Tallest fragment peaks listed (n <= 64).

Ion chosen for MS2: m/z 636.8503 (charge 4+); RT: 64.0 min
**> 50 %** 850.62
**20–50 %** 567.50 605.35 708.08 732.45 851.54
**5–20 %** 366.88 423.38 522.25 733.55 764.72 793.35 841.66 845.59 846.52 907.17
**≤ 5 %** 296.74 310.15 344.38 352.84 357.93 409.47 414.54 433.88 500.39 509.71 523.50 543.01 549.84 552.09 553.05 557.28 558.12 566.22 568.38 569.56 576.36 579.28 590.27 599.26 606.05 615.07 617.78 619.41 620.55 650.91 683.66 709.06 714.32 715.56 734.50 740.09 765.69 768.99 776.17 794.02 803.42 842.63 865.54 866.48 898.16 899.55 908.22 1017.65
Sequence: LLHSAPLLN[Deamidated]GINYLIIDEIHER (favoured, 75%); LLHSAPLLNGIN[Deamidated]YLIIDEIHER (outside chance, 10%)
Positional isomers that this scan does not fully resolve.
Observed mass: 2543.372 Da
What each peak is, assuming the first:
850.62  y14²⁺
567.50  y14³⁺
605.35  y15³⁺
732.45  b7
708.08  y11²⁺
907.17  y15²⁺
764.72  y12²⁺
522.25  b5
366.88  b7²⁺
845.59  b8
733.55  b7+i
619.41  b6
620.55  b6+i

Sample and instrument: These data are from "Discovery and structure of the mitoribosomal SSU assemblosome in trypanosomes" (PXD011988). The sample was obtained from Trypanosoma brucei brucei TREU927. Sample conditions: strain: TREU927; material: affinity-purified mitoribosomal small subunit assembly intermediate. Cleaved with trypsin. Acquisition was done on LTQ Orbitrap Elite. Fragment m/z values are accurate only to about 0.5.